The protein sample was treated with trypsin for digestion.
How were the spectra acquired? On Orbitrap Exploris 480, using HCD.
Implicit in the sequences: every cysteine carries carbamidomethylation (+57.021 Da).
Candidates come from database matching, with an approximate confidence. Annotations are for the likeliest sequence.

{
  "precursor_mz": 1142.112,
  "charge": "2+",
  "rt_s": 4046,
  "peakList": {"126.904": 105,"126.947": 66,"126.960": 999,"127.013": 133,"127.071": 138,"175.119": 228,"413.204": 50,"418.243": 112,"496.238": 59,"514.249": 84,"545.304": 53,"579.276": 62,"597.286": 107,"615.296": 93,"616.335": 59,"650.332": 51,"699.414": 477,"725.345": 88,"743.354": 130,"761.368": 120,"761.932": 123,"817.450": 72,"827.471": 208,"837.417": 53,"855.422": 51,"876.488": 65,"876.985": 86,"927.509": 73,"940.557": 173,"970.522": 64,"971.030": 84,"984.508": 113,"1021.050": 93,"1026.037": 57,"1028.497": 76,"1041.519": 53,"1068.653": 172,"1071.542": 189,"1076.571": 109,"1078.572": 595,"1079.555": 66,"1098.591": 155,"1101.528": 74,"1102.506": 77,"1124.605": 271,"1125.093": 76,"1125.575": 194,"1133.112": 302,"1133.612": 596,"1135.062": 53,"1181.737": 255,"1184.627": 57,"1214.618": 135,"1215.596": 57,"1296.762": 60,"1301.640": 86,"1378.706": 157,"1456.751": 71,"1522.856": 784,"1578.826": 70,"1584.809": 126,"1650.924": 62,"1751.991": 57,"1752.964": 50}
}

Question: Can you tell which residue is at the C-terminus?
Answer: Arginine (R).

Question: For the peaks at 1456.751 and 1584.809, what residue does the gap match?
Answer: Taking the difference yields 128.058, in agreement with glutamine (Q), residue mass 128.059.

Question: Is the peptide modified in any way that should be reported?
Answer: No, none to report.

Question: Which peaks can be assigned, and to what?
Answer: 175.119 y1, 418.243 y4, 699.414 y7, 827.471 y8, 940.557 y9, 1068.653 y10, 1181.737 y11, 1296.762 y12, 1522.856 y14, 761.932 y14++, 1650.924 y15, 876.488 y16++, 970.522 y18++, 1021.050 y19++, 761.368 b7, 1456.751 b13, 1584.809 b14, 817.450 y15-NH3++, 413.204 b4-H2O, 514.249 b5-H2O, 615.296 b6-H2O, 743.354 b7-H2O, 1133.112 p-H2O++, 876.985 y16++ isotope, 971.030 y18++ isotope, 1133.612 p-H2O++ isotope

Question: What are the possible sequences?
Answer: ELTSTTQPEDIKLQPAIAATR - 0.99

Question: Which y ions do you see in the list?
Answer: y1, y4, y7, y8, y9, y10, y11, y12, y14, y15, y16, y18 and y19.

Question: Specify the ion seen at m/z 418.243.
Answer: m/z 418.243 represents y4, namely the last 4 residues (AATR), charge 1+.

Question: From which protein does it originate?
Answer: B3/4 domain protein (BILFYP9_00104, A0A6N2V7U5, Bacteroides intestinalis), residues 45 to 65; number of other genes with the same peptide: 2.

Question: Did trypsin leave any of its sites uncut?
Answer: Missed sites: 1, after K12.